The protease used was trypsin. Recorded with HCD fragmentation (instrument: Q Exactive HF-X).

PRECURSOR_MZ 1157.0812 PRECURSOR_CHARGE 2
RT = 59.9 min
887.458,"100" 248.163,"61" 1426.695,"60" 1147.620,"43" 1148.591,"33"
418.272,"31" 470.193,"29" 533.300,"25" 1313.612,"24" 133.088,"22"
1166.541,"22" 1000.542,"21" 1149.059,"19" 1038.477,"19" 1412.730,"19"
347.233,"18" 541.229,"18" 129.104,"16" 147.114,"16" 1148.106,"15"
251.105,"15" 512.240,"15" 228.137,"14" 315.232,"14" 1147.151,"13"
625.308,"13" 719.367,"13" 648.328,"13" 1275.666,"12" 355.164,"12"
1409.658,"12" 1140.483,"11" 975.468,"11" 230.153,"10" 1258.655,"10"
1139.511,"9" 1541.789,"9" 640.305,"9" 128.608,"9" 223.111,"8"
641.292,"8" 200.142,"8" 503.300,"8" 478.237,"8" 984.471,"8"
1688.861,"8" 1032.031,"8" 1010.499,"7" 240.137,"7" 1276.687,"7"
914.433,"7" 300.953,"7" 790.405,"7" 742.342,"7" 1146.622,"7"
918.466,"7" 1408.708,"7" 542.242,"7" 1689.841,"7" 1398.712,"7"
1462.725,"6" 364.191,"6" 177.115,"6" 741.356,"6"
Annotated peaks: 147.114: y1 +K; 248.163: y2 +T; 347.233: y3 +V; 418.272: y4 +A; 533.300: y5 +D; 648.328: y6 +D; 719.367: y7 +A; 790.405: y8 +A; 887.458: y9 +P; 1000.542: y10 +L; 1147.620: y11 +F; 1275.666: y12 +Q; 1412.730: y13 +H; 1541.789: y14 +E; 1688.861: y15 +F; 918.466: y16 2+ +F; 1032.031: y18 2+ +LN; 251.105: b2 +SY; 364.191: b3 +L; 478.237: b4 +N; 625.308: b5 +F; 1038.477: b8 +FEH; 1166.541: b9 +Q; 1313.612: b10 +F; 1426.695: b11 +L; 129.104: y1-H2O; 230.153: y2-H2O; 1258.655: y12-NH3; 1409.658: b11-NH3; 223.111: a2; 200.142: int(LN-CO); 228.137: int(LN); 240.137: int(PAA); 355.164: int(PAAD); 470.193: int(PAADD); 541.229: int(PAADDA); 542.242: int(FEHQ)
Best match: SYLNFFEHQFLPAADDAVTK, confident
Explained intensity: 72%
Cleavages seen: 18 of 19
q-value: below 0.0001
Species: Leuconostoc gasicomitatum
Observed mass: 2312.148 Da